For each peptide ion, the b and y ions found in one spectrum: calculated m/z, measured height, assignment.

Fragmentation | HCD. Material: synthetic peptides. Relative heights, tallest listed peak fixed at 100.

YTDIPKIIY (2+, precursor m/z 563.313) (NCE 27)
<peak mz="182.081" i="67"/> <y1>;<peak mz="265.118" i="46"/> <b2>;<peak mz="295.165" i="14"/> <y2>;<peak mz="380.145" i="59"/> <b3>;<peak mz="408.249" i="1"/> <y3>
<peak mz="416.234" i="5"/> <b7^2>;<peak mz="472.776" i="2"/> <b8^2>;<peak mz="493.229" i="10"/> <b4>;<peak mz="536.344" i="3"/> <y4>;<peak mz="590.282" i="1"/> <b5>
<peak mz="633.397" i="100"/> <y5>;<peak mz="718.377" i="6"/> <b6>;<peak mz="746.481" i="14"/> <y6>;<peak mz="831.461" i="43"/> <b7>;<peak mz="861.508" i="41"/> <y7>
<peak mz="944.545" i="34"/> <b8>;<peak mz="962.556" i="17"/> <y8>

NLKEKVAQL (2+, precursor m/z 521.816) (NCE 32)
<peak mz="132.102" i="11"/> <y1>;<peak mz="228.134" i="26"/> <b2>;<peak mz="260.160" i="16"/> <y2>;<peak mz="331.198" i="7"/> <y3>;<peak mz="356.229" i="4"/> <b3>
<peak mz="392.240" i="8"/> <b7^2>;<peak mz="408.253" i="34"/> <y7^2>;<peak mz="456.269" i="14"/> <b8^2>;<peak mz="464.795" i="21"/> <y8^2>;<peak mz="485.272" i="9"/> <b4>
<peak mz="558.361" i="14"/> <y5>;<peak mz="613.367" i="7"/> <b5>;<peak mz="687.404" i="47"/> <y6>;<peak mz="712.435" i="15"/> <b6>;<peak mz="783.472" i="19"/> <b7>
<peak mz="815.499" i="100"/> <y7>;<peak mz="911.531" i="6"/> <b8>;<peak mz="928.583" i="4"/> <y8>

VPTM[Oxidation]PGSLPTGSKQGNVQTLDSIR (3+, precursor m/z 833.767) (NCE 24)
<peak mz="375.235" i="2"/> <y3>;<peak mz="445.212" i="4"/> <b4>;<peak mz="699.358" i="1"/> <b14^2>;<peak mz="704.394" i="1"/> <y6>;<peak mz="799.402" i="2"/> <b8>
<peak mz="832.452" i="3"/> <y7>;<peak mz="834.425" i="100"/> <b17^2>;<peak mz="850.950" i="5"/> <y16^2>;<peak mz="1028.045" i="14"/> <y20^2>;<peak mz="1102.585" i="3"/> <y10>
<peak mz="1152.087" i="2"/> <y22^2>;<peak mz="1230.644" i="2"/> <y11>

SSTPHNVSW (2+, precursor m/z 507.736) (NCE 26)
<peak mz="175.071" i="21"/> <b2>;<peak mz="205.097" i="100"/> <y1>;<peak mz="276.119" i="2"/> <b3>;<peak mz="292.129" i="73"/> <y2>;<peak mz="362.175" i="2"/> <b7^2>
<peak mz="370.180" i="1"/> <y6^2>;<peak mz="391.198" i="1"/> <y3>;<peak mz="405.691" i="6"/> <b8^2>;<peak mz="420.704" i="7"/> <y7^2>;<peak mz="464.220" i="3"/> <y8^2>
<peak mz="505.241" i="2"/> <y4>;<peak mz="510.231" i="5"/> <b5>;<peak mz="624.274" i="13"/> <b6>;<peak mz="642.299" i="13"/> <y5>;<peak mz="723.342" i="42"/> <b7>
<peak mz="739.352" i="42"/> <y6>;<peak mz="810.374" i="72"/> <b8>;<peak mz="840.400" i="24"/> <y7>;<peak mz="927.432" i="3"/> <y8>

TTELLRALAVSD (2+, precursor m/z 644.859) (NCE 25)
<peak mz="134.045" i="6"/> <y1>;<peak mz="203.103" i="11"/> <b2>;<peak mz="221.077" i="100"/> <y2>;<peak mz="320.145" i="16"/> <y3>;<peak mz="332.145" i="6"/> <b3>
<peak mz="391.182" i="11"/> <y4>;<peak mz="393.229" i="2"/> <b7^2>;<peak mz="445.229" i="4"/> <b4>;<peak mz="449.771" i="6"/> <b8^2>;<peak mz="485.290" i="28"/> <b9^2>
<peak mz="534.824" i="11"/> <b10^2>;<peak mz="558.313" i="2"/> <b5>;<peak mz="578.340" i="10"/> <b11^2>;<peak mz="714.414" i="5"/> <b6>;<peak mz="731.405" i="7"/> <y7>
<peak mz="785.452" i="5"/> <b7>;<peak mz="844.489" i="8"/> <y8>;<peak mz="898.536" i="31"/> <b8>;<peak mz="957.573" i="6"/> <y9>;<peak mz="969.573" i="50"/> <b9>
<peak mz="1068.641" i="62"/> <b10>;<peak mz="1086.615" i="11"/> <y10>;<peak mz="1155.673" i="2"/> <b11>

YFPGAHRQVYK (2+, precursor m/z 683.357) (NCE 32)
<peak mz="147.113" i="5"/> <y1>;<peak mz="310.176" i="9"/> <y2>;<peak mz="311.139" i="5"/> <b2>;<peak mz="409.245" i="1"/> <y3>;<peak mz="415.735" i="2"/> <y6^2>
<peak mz="451.254" i="2"/> <y7^2>;<peak mz="479.764" i="4"/> <y8^2>;<peak mz="528.291" i="100"/> <y9^2>;<peak mz="601.825" i="10"/> <y10^2>;<peak mz="610.304" i="1"/> <b10^2>
<peak mz="693.404" i="3"/> <y5>;<peak mz="830.463" i="6"/> <y6>;<peak mz="901.500" i="2"/> <y7>;<peak mz="958.522" i="8"/> <y8>;<peak mz="1055.574" i="39"/> <y9>